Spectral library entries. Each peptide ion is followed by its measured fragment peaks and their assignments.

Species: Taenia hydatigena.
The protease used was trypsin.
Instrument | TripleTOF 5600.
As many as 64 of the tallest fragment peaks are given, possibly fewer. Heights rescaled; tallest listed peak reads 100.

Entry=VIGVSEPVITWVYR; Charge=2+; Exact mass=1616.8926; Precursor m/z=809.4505
120.084/6
129.102/6
136.077/4 = imm(Y)
169.134/5
175.119/6 = y1
185.166/29 = a2
197.135/4
213.160/24 = b2
244.128/6 = internal GVS
254.152/4
270.184/35 = b3
280.154/4
288.206/6
298.133/4
314.147/4
321.156/5 = y2-NH3
327.168/4
338.177/6 = y2
339.202/8
341.255/13 = a4
355.164/4
369.248/8 = b4
373.167/5
387.199/5 = internal TWV
393.251/5
411.262/4 = internal PVIT
458.260/4
469.239/5
472.240/5
486.255/9
540.303/4
553.266/5
557.331/4 = a6
567.305/5 = b6-H2O
567.325/4
585.324/6 = b6
623.327/11 = y4
627.322/4
708.360/6
724.351/6
724.378/15 = y5
795.421/5
837.447/15 = y6
837.487/6
937.532/4
1033.517/7
1033.567/100 = y8
1033.601/63
1033.661/4
1162.574/6
1162.611/9 = y9
1162.642/8
1231.644/5 = y10-H2O
1249.598/9
1249.625/23
1249.647/79 = y10
1249.687/28
1249.733/4
1251.673/7
1348.725/4 = y11
1405.692/19
1405.743/37 = y12
1405.777/21
1599.881/4
//
ID confidence: near certain

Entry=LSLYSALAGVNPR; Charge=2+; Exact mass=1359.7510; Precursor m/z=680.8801
120.085/30
136.077/30 = imm(Y)
144.082/14
172.075/12
175.120/14 = y1
198.130/12
244.117/12
249.161/14
251.101/18
255.146/38 = y2-NH3
257.165/30
268.125/15
272.176/22 = y2
277.156/20
285.160/32
296.206/20
314.215/16
335.147/14
382.179/13
386.214/16 = y3
415.194/22
418.234/52
432.227/16
470.256/19
485.282/16 = y4
486.240/18
489.259/24
517.256/16
518.266/17
542.298/50 = y5
542.315/50
596.315/16 = y6-NH3
613.331/54
613.346/46 = y6
613.360/26
617.328/20 = b6-H2O
637.308/12
652.332/34
659.297/12
662.332/15
688.339/15
705.386/13
708.414/12
726.403/24
726.424/43 = y7
748.435/12 = b7
765.418/18
797.456/56 = y8
866.496/14 = y9-H2O
868.469/13
884.453/24
884.485/100 = y9
884.516/48
912.505/14
928.451/26
942.508/14
1047.540/32
1047.559/32 = y10
1047.586/28
1075.531/32
1076.566/18
1189.597/12
1247.670/13 = y12
1359.727/41
//
ID confidence: near certain

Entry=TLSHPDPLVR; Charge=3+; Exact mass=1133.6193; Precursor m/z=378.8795
101.075/5
110.075/5
136.077/3
169.139/3
175.121/5 = y1
183.146/2
185.094/2
187.145/38 = a2
195.089/7
197.104/4
207.090/3
208.070/7
211.144/5
213.090/3
215.141/12 = b2
225.100/40
257.161/4 = y2-NH3
274.191/4 = y2
310.217/3
320.173/5 = internal LSH-H2O
326.162/3 = b6++
328.203/2
338.181/7 = internal LSH
345.229/6
366.177/2
372.878/4 = precursor-H2O+++
387.280/5
408.220/2
411.234/3
421.222/4 = b4-H2O
432.255/2
437.180/14 = internal SHPD
439.241/4
459.755/3
460.275/5
467.297/4 = y4-NH3
476.258/2
482.797/2
484.323/98
484.325/5 = y4
484.342/13
550.261/5
582.322/2 = y5-NH3
590.247/3
599.356/8 = y5
607.326/2
651.305/4 = b6
679.388/2 = y6-NH3
696.400/100
696.403/11 = y6
696.433/10
697.378/3
748.355/2 = b7
756.354/3
833.455/9 = y7
833.489/2
865.502/2
920.495/85 = y8
1015.567/2 = y9-H2O
1033.574/16 = y9
1033.618/7
1073.589/3
1081.574/4
1134.635/98 = precursor
//
ID confidence: near certain

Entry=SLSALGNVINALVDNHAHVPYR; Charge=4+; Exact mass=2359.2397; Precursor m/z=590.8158
120.082/20
172.076/16
173.131/63 = a2
175.120/15 = y1
186.089/17 = internal NA
186.127/17
201.125/24 = b2
209.120/16
228.131/17
252.130/21
270.152/25
281.161/17
283.143/16
288.160/17 = b3
299.174/20 = internal INA
309.167/24
323.162/18
328.144/16
329.193/16
341.180/16 = b4-H2O
367.136/16 = internal DNH
419.210/16
435.214/18
435.238/52 = y3
436.241/52
460.205/16 = internal NHAH
525.253/16
535.302/17
542.308/21
594.268/20
605.308/15
625.316/16
657.273/16
661.334/12
671.360/28 = y5
672.353/24
697.377/16
721.374/28
724.406/21 = b8-H2O
742.407/100 = b8
753.410/21
880.459/20
925.417/12
972.482/12
993.505/25 = y8
994.491/13
1040.566/12 = b11
1108.529/37 = y9
1109.553/17
1160.674/8
1191.606/21
1207.594/37 = y10
1207.616/16
1208.578/20
1209.611/8
1217.609/9
1218.545/8
1320.658/28 = y11
1331.787/9
1391.731/32 = y12
1392.684/8
1506.762/56
1618.835/64 = b16
//
ID confidence: near certain